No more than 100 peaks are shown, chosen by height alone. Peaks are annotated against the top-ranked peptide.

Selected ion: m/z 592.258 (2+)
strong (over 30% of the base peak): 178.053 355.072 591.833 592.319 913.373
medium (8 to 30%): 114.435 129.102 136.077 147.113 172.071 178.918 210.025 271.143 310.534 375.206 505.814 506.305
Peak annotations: 147.113 (y1) | 913.373 (y8) | 172.071 (b2) | 271.143 (b3) | 129.102 (y1-18)
Peptide call: GNVFASC[+57.0215]GEDK
Reliability: fairly confident
Modifications: carbamidomethylation on C7; Elemental formula: C48H74N14O19S; Theoretical neutral mass: 1182.4975 Da; Bonds covered: 3 of 10; Protein match: Probable cytosolic iron-sulfur protein assembly protein Ciao1 (Ciao1, Q7K1Y4); Observed mass: 1182.501 Da

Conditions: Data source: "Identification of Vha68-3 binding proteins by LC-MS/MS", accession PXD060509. The analysed material came from Drosophila melanogaster. Sample details: strain: S2 cell line; material: cells; extract: anti-HA immunoprecipitate, in-gel digest. The peptides result from digestion with trypsin. The data come from Orbitrap Fusion Lumos. Multiply charged fragments may be listed at their singly charged m/z, since the data were charge-deconvoluted.